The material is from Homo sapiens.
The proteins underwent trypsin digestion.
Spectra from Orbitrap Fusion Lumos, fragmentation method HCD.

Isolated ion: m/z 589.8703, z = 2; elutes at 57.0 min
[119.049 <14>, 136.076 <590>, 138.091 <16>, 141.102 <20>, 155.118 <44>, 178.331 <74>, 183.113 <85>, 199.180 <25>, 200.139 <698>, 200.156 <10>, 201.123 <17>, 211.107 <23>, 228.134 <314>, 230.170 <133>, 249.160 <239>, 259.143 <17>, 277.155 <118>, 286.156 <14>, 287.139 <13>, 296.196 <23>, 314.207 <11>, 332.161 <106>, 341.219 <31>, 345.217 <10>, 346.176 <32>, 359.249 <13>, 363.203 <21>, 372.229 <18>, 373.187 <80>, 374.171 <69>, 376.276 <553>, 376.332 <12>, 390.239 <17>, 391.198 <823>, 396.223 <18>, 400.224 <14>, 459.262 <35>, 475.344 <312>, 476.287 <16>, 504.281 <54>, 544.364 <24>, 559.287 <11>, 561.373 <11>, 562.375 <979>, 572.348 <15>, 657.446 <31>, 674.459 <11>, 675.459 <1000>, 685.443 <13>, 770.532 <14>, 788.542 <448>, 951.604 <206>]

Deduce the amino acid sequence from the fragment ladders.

Precursor (2+) at m/z 589.8703: neutral mass 1177.726 Da.

y fragments, read from the C-terminus, starting with one water and one proton (19.018):
y1 376.276: +357.258 = K(+229.16)
y2 475.344: +99.068 = V
y3 562.375: +87.031 = S
y4 675.459: +113.084 = L/I
y5 788.542: +113.083 = L/I
y6 951.604: +163.062 = Y
End of the y ladder to MH+: 227.13 = a gap that may be A + R, or L/I + N, or Q + V (this step gives no order)

b-ion ladder, read starting at the N-terminus, from a single proton (1.007):
b2 228.134: +227.127 = a gap that may be A + R, or L/I + N, or Q + V (this step gives no order)
b3 391.198: +163.064 = Y
b4 504.281: +113.083 = L/I

Putting the steps together: (227.127 Da)YLLSVK(+229.16). This is not a full sequence. L stands for leucine or isoleucine, which have the same mass.

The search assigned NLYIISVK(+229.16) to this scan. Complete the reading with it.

NL accounts for the 227.127 gap (calc. 227.127).
Calculated mass 1177.727 Da; observed 1177.726 Da.

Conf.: confident, 99%
Fragment ions: 376.276 y1+; 475.344 y2+; 562.375 y3+; 675.459 y4+; 788.542 y5+; 951.604 y6+; 228.134 b2+; 391.198 b3+; 504.281 b4+; 359.249 y1-NH3+; 544.364 y3-H2O+; 657.446 y4-H2O+; 770.532 y5-H2O+; 211.107 b2-NH3+; 373.187 b3-H2O+; 374.171 b3-NH3+; 200.139 a2+; 363.203 a3+; 476.287 a4+; 183.113 internal IS-H2O; 201.123 internal IS; 249.160 internal LY-CO; 277.155 internal LY; 296.196 internal IIS-H2O; 314.207 internal IIS; 390.239 internal LYI; 136.076 immonium Y; 230.170 tag ion